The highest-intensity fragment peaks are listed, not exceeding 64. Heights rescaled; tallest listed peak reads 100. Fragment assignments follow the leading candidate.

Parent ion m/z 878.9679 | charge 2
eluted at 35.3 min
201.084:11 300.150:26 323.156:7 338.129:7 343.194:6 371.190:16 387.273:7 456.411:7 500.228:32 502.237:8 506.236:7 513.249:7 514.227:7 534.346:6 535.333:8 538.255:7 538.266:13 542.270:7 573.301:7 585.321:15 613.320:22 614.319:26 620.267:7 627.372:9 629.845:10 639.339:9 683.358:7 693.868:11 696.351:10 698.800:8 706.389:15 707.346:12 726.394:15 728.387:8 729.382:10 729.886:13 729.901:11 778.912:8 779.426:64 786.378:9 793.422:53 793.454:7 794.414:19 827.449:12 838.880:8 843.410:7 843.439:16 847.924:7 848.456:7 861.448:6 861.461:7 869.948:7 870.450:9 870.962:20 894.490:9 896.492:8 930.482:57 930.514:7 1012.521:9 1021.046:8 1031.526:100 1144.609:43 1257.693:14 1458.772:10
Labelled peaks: 387.273 [y3], 534.346 [y4], 706.389 [y6], 793.422 [y7], 930.482 [y8], 1031.526 [y9], 1144.609 [y10], 1257.693 [y11], 693.868 [y12^2], 729.382 [y13^2], 778.912 [y14^2], 843.439 [y15^2], 201.084 [b2], 300.150 [b3], 371.190 [b4], 500.228 [b5], 613.320 [b6], 726.394 [b7], 827.449 [b8], 585.321 [a6], 869.948 [p-H2O^2], 870.450 [p-NH3^2], 729.886 [y13^2 13C]
Top hit: AEVAELLTHSGDFLVR
How sure: 99%
Chemical formula: C78H125N21O25 | Mass error: +3.2 ppm | Explained intensity: 55% | Protein: Tyrosine-protein kinase Fes/Fps (Fes, P16879)

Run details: Taxonomy: Mus musculus. The sample: material: spleen macrophages; health: beta-thalassemia; genotype: Hbbth3/+ (heterozygous beta1/beta2 globin deletion). Digested with trypsin. Instrument of acquisition: timsTOF Pro 2.